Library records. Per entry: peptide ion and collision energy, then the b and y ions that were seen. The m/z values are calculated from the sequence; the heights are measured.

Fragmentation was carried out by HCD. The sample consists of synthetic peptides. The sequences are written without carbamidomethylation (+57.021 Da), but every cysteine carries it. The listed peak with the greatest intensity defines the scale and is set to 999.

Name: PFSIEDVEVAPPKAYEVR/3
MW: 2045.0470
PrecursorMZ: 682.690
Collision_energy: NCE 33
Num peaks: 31
175.119 100 y_1
245.128 240 b_2
274.187 200 y_2
332.160 150 b_3
431.743 130 y_7^2+
445.245 20 b_4
480.269 490 y_8^2+
515.788 50 y_9^2+
565.322 10 y_10^2+
566.293 40 y_4
574.287 50 b_5
629.843 40 y_11^2+
637.330 120 y_5
679.377 60 y_12^2+
689.314 80 b_6
736.891 60 y_13^2+
765.425 40 y_6
788.383 60 b_7
801.412 100 y_14^2+
857.954 40 y_15^2+
862.478 290 y_7
901.470 170 y_16^2+
917.425 120 b_8
959.531 999 y_8
975.004 70 y_17^2+
1016.494 10 b_9
1030.568 390 y_9
1087.531 20 b_10
1129.636 150 y_10
1258.679 130 y_11
1472.774 40 y_13

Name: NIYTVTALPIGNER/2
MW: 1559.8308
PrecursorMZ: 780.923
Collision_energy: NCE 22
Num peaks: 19
175.119 20 y_1
228.134 200 b_2
304.162 20 y_2
391.198 140 b_3
475.226 80 y_4
492.245 120 b_4
588.310 10 y_5
591.314 60 b_5
667.359 120 y_12^2+
685.363 999 y_6
692.361 90 b_6
763.398 110 b_7
798.447 460 y_7
869.484 280 y_8
876.483 140 b_8
970.532 639 y_9
1069.600 160 y_10
1170.648 190 y_11
1333.711 160 y_12

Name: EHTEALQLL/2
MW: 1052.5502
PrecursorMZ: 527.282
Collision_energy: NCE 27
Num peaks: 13
132.102 160 y_1
245.186 370 y_2
267.109 30 b_2
341.164 110 b_6^2+
368.156 10 b_3
373.245 30 y_3
405.193 230 b_7^2+
461.735 60 b_8^2+
497.199 30 b_4
568.236 230 b_5
681.320 410 b_6
809.379 999 b_7
922.463 210 b_8

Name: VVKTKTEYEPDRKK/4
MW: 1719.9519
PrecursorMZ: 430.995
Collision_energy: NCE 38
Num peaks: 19
147.113 240 y_1
199.144 290 b_2
216.158 70 y_3^2+
258.149 60 y_6^3+
275.208 130 y_2
322.198 320 y_5^2+
360.197 30 b_9^3+
431.309 290 y_3
468.251 50 y_7^2+
475.271 30 b_8^2+
532.772 40 y_8^2+
546.336 120 y_4
583.296 110 y_9^2+
643.389 999 y_5
647.344 170 y_10^2+
772.431 140 y_6
935.495 150 y_7
1064.537 70 y_8
1165.585 140 y_9

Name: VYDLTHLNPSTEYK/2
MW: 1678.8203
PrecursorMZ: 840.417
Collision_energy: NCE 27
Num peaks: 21
147.113 250 y_1
310.176 624 y_2
378.166 749 b_3
439.219 125 y_3
544.772 250 y_9^2+
592.298 125 b_5
595.296 250 y_10^2+
651.838 375 y_11^2+
709.352 749 y_12^2+
724.351 999 y_6
729.357 375 b_6
790.883 375 y_13^2+
838.394 874 y_7
842.441 624 b_7
951.478 749 y_8
956.484 749 b_8
1088.537 874 y_9
1189.585 624 y_10
1370.659 375 b_12
1417.696 250 y_12
1533.722 125 b_13

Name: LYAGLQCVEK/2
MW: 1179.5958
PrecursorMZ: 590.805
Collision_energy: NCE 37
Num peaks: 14
147.113 140 y_1
276.155 190 y_2
277.155 709 b_2
348.192 50 b_3
375.224 200 y_3
388.702 20 y_6^2+
405.213 50 b_4
535.254 619 y_4
663.313 290 y_5
776.397 140 y_6
833.419 599 y_7
904.456 999 y_8
905.455 330 b_8
1067.519 160 y_9

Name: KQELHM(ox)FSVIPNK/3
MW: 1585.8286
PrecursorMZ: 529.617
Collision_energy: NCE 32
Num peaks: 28
147.113 170 y_1
257.161 20 b_2
261.156 130 y_2
318.677 270 b_5^2+
358.208 999 y_3
386.203 30 b_3
392.195 210 b_6^2+
465.729 80 b_7^2+
471.293 140 y_4
476.252 30 y_8^2+
499.287 70 b_4
509.245 240 b_8^2+
544.781 160 y_9^2+
558.779 220 b_9^2+
570.361 60 y_5
601.324 70 y_10^2+
615.321 60 b_10^2+
636.346 160 b_5
657.393 150 y_6
665.845 30 y_11^2+
720.869 30 b_12^2+
729.874 30 y_12^2+
783.382 20 b_6
804.461 120 y_7
951.497 30 y_8
1017.482 20 b_8
1116.551 50 b_9
1229.635 30 b_10

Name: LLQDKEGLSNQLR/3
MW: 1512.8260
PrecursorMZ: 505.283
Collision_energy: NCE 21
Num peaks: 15
227.175 210 b_2
288.203 10 y_2
309.172 30 y_5^2+
355.234 20 b_3
416.262 20 y_3
449.256 20 b_8^2+
492.772 10 b_9^2+
522.793 20 y_9^2+
530.305 30 y_4
580.307 160 y_10^2+
617.337 90 y_5
644.336 999 y_11^2+
700.878 190 y_12^2+
784.420 20 b_7
897.504 20 b_8

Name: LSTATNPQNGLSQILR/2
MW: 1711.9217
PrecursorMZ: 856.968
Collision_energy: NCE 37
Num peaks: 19
175.119 150 y_1
201.123 50 b_2
288.203 80 y_2
302.171 20 b_3
373.208 20 b_4
401.287 60 y_3
529.346 50 y_4
563.322 70 y_10^2+
588.299 20 b_6
616.378 150 y_5
729.462 40 y_6
786.483 200 y_7
900.526 240 y_8
1028.585 100 y_9
1125.637 999 y_10
1239.680 200 y_11
1340.728 140 y_12
1411.765 30 y_13
1512.813 10 y_14